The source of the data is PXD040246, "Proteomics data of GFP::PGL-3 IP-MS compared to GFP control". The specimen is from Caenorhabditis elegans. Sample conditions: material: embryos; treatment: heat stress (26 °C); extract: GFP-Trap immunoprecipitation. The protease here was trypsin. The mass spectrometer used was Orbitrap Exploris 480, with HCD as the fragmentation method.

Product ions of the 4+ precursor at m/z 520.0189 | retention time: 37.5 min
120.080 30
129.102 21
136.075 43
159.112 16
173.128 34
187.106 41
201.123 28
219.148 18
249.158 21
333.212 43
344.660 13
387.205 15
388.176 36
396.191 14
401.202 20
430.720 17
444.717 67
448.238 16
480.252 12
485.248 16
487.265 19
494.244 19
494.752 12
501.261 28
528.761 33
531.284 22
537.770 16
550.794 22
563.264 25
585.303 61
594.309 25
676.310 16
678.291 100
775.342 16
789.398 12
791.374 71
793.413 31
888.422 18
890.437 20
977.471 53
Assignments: 129.102 is y1-H2O, 159.112 is internal-VS-CO, 173.128 is a2, 187.106 is internal-VS, 201.123 is b2, 333.212 is y2, 387.205 is b8 2+, 396.191 is y6 2+, 444.717 is b9 2+, 448.238 is y3, 501.261 is b10 2+, 550.794 is b11 2+, 563.264 is y4, 585.303 is b12-H2O 2+, 594.309 is b12 2+, 678.291 is y5, 791.374 is y6, 888.422 is b9, 890.437 is y7, 977.471 is y8
Sequence: LSGLGHAHDLVSVIDDDK(cm)K
Conf.: likely, 65%
Also possible: LSGLGHAHDLVSVIDDDKK(cm) (long shot, 10%); another sequence or form (long shot, 25%)
The doubt is over which residue is modified.
Measured neutral mass: 2076.046 Da